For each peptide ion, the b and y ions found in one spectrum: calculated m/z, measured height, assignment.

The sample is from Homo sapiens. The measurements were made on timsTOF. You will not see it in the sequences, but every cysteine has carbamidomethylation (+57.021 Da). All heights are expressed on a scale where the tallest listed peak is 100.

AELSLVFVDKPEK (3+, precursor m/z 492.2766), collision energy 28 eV
[373.21,46] [y3]
[431.74,76] [y7²⁺]
[501.30,43] [y4]
[514.29,49] [b5]
[537.81,49] [y9²⁺]
[581.33,60] [y10²⁺]
[616.33,18] [y5]
[637.87,91] [y11²⁺]
[702.39,100] [y12²⁺]
[715.40,56] [y6]
[862.47,40] [y7]
[961.54,27] [y8]

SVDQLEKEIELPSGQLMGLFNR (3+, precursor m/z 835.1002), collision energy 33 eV
[289.16,18] [y2]
[425.73,21] [y7²⁺]
[430.19,13] [b4]
[436.23,34] [y3]
[465.23,29] [b8²⁺]
[518.27,51] [y9²⁺]
[521.77,32] [b9²⁺]
[543.28,22] [b5]
[549.31,27] [y4]
[586.30,44] [b10²⁺]
[606.34,50] [y5]
[610.32,100] [y11²⁺]
[642.84,51] [b11²⁺]
[666.86,35] [y12²⁺]
[672.32,36] [b6]
[691.36,16] [b12²⁺]
[731.38,27] [y13²⁺]
[734.88,15] [b13²⁺]
[737.38,66] [y6]
[763.39,28] [b14²⁺]
[827.42,27] [b15²⁺]
[850.46,26] [y7]
[852.44,18] [y15²⁺]
[883.96,16] [b16²⁺]
[916.49,27] [y16²⁺]
[929.46,25] [b8]
[949.48,48] [b17²⁺]
[977.99,19] [b18²⁺]
[978.52,25] [y8]
[981.01,15] [y17²⁺]
[1034.54,16] [b19²⁺]
[1035.54,10] [y9]
[1037.55,31] [y18²⁺]
[1042.54,13] [b9]
[1101.58,20] [y19²⁺]
[1108.07,21] [b20²⁺]
[1122.57,25] [y10]
[1171.58,17] [b10]
[1219.63,37] [y11]
[1284.67,22] [b11]
[1332.71,23] [y12]
[1381.72,15] [b12]
[1468.75,11] [b13]
[1525.77,10] [b14]

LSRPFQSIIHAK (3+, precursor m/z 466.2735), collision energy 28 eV
[355.21,69] [y3]
[357.22,29] [b3]
[365.21,63] [b6²⁺]
[454.28,83] [b4]
[468.29,37] [y4]
[581.38,20] [y5]
[590.34,29] [b10²⁺]
[598.85,70] [y10²⁺]
[601.35,57] [b5]
[625.85,43] [b11²⁺]
[642.36,30] [y11²⁺]
[668.41,100] [y6]
[729.40,38] [b6]
[796.47,47] [y7]
[816.44,34] [b7]
[929.52,15] [b8]
[943.54,34] [y8]
[1040.59,20] [y9]
[1042.60,14] [b9]

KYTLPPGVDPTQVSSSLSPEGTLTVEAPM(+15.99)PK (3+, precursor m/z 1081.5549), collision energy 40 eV
[393.21,38] [b3]
[488.25,45] [y4]
[506.30,15] [b4]
[559.29,46] [y5]
[688.33,51] [y6]
[693.35,49] [y13²⁺]
[698.88,43] [b13²⁺]
[700.40,26] [b6]
[736.87,100] [y14²⁺]
[742.39,27] [b14²⁺]
[785.91,90] [b15²⁺]
[787.40,62] [y7]
[829.43,27] [b16²⁺]
[836.93,81] [y16²⁺]
[856.49,19] [b8]
[880.44,80] [y17²⁺]
[885.97,57] [b17²⁺]
[888.45,66] [y8]
[929.48,82] [b18²⁺]
[971.52,18] [b9]
[973.49,27] [y19²⁺]
[1001.53,31] [y9]
[1042.53,20] [b20²⁺]
[1071.04,44] [b21²⁺]
[1102.58,27] [y10]
[1121.57,47] [b22²⁺]
[1136.57,32] [y22²⁺]
[1159.60,24] [y11]
[1169.62,51] [b11]
[1178.11,44] [b23²⁺]
[1228.63,100] [b24²⁺]
[1278.17,20] [b25²⁺]
[1320.66,39] [y26²⁺]
[1342.69,36] [b26²⁺]
[1369.18,31] [y27²⁺]
[1378.21,22] [b27²⁺]
[1385.70,20] [y13]
[1472.73,19] [y14]
[1570.81,39] [b15]
[1672.85,28] [y16]

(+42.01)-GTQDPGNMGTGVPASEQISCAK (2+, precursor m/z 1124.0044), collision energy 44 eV
[465.21,36] [y4]
[835.40,33] [y7]
[843.33,76] [b8]
[922.43,100] [y8]
[1090.52,32] [y10]
[1157.49,92] [b12]
[1325.58,49] [b14]
[1404.68,30] [y14]

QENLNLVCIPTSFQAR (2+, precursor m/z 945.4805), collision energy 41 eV
[372.15,81] [b3]
[485.24,60] [b4]
[599.28,58] [b5]
[608.32,21] [y5]
[712.36,82] [b6]
[806.42,59] [y7]
[811.43,76] [b7]
[919.50,63] [y8]
[971.46,100] [b8]
[1079.53,56] [y9]
[1084.55,69] [b9]
[1178.60,40] [y10]
[1405.73,58] [y12]

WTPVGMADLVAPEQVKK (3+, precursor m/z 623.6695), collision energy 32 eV
[288.13,49] [b2]
[364.72,84] [y6²⁺]
[502.33,45] [y4]
[599.35,79] [y11²⁺]
[693.38,59] [y13²⁺]
[728.43,100] [y6]
[791.44,82] [y15²⁺]
[799.47,36] [y7]
[858.38,50] [b8]

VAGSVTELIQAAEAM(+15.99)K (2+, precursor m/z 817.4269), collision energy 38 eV
[228.13,54] [b3]
[294.15,98] [y2]
[315.17,85] [b4]
[365.19,48] [y3]
[414.23,58] [b5]
[494.23,45] [y4]
[515.28,59] [b6]
[565.27,84] [y5]
[636.30,78] [y6]
[644.33,40] [b7]
[757.41,75] [b8]
[764.36,90] [y7]
[870.49,46] [b9]
[877.44,100] [y8]
[990.53,67] [y9]
[998.55,56] [b10]
[1069.59,35] [b11]
[1119.57,47] [y10]
[1220.62,69] [y11]
[1269.67,71] [b13]
[1406.72,41] [y13]

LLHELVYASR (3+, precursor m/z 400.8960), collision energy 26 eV
[333.19,34] [y3]
[364.23,37] [b3]
[487.76,57] [y8²⁺]
[493.28,83] [b4]
[496.25,100] [y4]
[595.32,100] [y5]

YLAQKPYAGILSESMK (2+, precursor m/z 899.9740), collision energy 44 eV
[365.19,95] [y3]
[494.23,70] [y4]
[864.45,38] [y8]
[864.46,100] [b7]
[1305.72,60] [b12]

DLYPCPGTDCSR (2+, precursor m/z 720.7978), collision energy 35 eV
[229.12,28] [b2]
[392.18,23] [b3]
[422.18,31] [y3]
[489.23,40] [b4]
[537.21,31] [y4]
[638.26,20] [y5]
[649.27,17] [b5]
[695.28,14] [y6]
[792.33,100] [y7]
[952.36,19] [y8]
[1049.41,86] [y9]
[1212.48,17] [y10]